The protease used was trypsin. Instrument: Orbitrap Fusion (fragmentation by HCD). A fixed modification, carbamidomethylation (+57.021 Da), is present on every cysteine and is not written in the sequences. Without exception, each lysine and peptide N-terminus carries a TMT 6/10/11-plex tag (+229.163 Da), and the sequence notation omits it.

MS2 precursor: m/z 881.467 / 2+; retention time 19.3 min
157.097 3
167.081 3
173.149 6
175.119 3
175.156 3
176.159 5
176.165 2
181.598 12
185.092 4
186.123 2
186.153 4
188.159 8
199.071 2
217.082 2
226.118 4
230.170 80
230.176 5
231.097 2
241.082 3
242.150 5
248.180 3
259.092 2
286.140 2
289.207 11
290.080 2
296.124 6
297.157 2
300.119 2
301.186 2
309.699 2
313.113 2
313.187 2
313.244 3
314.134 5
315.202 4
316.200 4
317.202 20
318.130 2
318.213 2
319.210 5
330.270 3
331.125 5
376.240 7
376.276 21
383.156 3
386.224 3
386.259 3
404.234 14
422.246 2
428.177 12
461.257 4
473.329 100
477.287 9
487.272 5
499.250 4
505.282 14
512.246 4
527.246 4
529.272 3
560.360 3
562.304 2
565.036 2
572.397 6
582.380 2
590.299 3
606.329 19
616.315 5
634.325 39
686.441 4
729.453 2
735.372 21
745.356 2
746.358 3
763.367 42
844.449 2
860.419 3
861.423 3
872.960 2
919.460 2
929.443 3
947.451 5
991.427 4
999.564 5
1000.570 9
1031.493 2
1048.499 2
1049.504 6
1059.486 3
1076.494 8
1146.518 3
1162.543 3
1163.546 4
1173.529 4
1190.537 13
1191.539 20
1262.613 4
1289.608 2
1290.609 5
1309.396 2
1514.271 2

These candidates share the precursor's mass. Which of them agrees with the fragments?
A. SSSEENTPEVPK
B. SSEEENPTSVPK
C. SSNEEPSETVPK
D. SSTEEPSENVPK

Which one? D, SSTEEPSENVPK.

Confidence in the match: 99%
Peaks accounted for: 376.276 (y1), 473.329 (y2), 572.397 (y3), 686.441 (y4), 999.564 (y7), 317.202 (b1), 404.234 (b2), 505.282 (b3), 634.325 (b4), 763.367 (b5), 860.419 (b6), 947.451 (b7), 1076.494 (b8), 1190.537 (b9), 1289.608 (b10), 386.224 (b2-H2O), 487.272 (b3-H2O), 616.315 (b4-H2O), 745.356 (b5-H2O), 929.443 (b7-H2O), 289.207 (a1), 376.240 (a2), 477.287 (a3), 606.329 (a4), 735.372 (a5), 919.460 (a7), 1048.499 (a8), 1162.543 (a9), 872.960 (prec-NH3++), 157.097 (internal PS-CO), 167.081 (internal PS-H2O), 185.092 (internal PS), 199.071 (internal SE-H2O), 217.082 (internal SE), 231.097 (internal TE), 241.082 (internal EE-H2O), 259.092 (internal EE), 296.124 (internal EPS-H2O), 300.119 (internal STE-H2O), 313.113 (internal SEN-H2O), 314.134 (internal EPS), 318.130 (internal STE), 331.125 (internal SEN), 428.177 (internal PSEN), 527.246 (internal PSENV), 230.170 (cleaved tag), 861.423 (b6 iso1), 1163.546 (a9 iso1)